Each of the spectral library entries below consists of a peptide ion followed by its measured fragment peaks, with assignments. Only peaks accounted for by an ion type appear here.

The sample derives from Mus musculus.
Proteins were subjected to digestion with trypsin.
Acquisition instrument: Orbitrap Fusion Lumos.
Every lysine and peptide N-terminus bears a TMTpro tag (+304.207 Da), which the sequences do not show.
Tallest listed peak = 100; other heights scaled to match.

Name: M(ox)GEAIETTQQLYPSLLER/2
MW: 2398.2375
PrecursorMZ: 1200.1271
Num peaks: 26
175.119 58 y1
305.215 20 tag ion
452.251 19 b1
530.331 22 y4
574.316 45 b3-CH4SO
617.358 19 y5
638.313 18 b3
645.355 46 b4-CH4SO
697.388 28 y6-NH3
709.353 23 b4
714.416 100 y6
758.440 33 b5-CH4SO
822.438 21 b5
877.478 41 y7
887.479 39 b6-CH4SO
990.556 26 y8
1118.619 20 y9
1191.604 16 precursor-NH3++
1246.684 20 y10
1347.727 45 y11
1448.776 66 y12
1458.771 16 b11-CH4SO
1577.813 59 y13
1621.843 34 b12-CH4SO
1761.935 41 y15
1947.996 40 y17
Probability correct: 99%

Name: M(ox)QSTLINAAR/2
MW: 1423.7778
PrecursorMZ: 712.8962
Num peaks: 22
158.092 26 y1-NH3
175.118 100 y1
246.155 18 y2
305.213 38 tag ion
317.193 13 y3
414.209 24 y4-NH3
431.235 18 y4
452.248 21 b1
516.310 22 b2-CH4SO
603.338 10 b3-CH4SO
657.403 33 y6
704.390 50 b4-CH4SO
741.427 12 y7-NH3
758.451 25 y7
768.387 22 b4
817.473 53 b5-CH4SO
845.482 34 y8
881.470 36 b5
930.556 31 b6-CH4SO
956.511 18 y9-NH3
973.541 67 y9
1044.596 10 b7-CH4SO
Probability correct: 99%

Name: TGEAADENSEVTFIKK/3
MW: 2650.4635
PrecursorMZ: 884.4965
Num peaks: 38
120.080 6 imm F
217.082 7 internal-SE
245.076 12 internal-DE
258.108 9 internal-GEA
305.214 53 tag ion
378.266 6 a1
406.262 39 b1
451.320 89 y1
463.284 12 b2
564.331 13 a3
592.326 67 b3
635.367 10 a4
663.363 68 b4
734.400 65 b5
794.509 7 internal-TFIK
849.427 100 b6
950.477 7 a7
978.470 53 b7
996.706 34 y3
1092.511 30 b8
1143.775 47 y4
1161.535 24 b9-H2O
1179.545 42 b9
1244.822 63 y5
1280.589 8 a10
1290.571 17 b10-H2O
1308.587 39 b10
1343.890 24 y6
1407.655 22 b11
1490.688 10 b12-H2O
1508.703 14 b12
1559.965 14 y8
1637.765 6 b13-H2O
1655.773 8 b13
1673.998 9 y9
1768.854 8 b14
1803.048 7 y10
2201.154 11 b15
Probability correct: 99%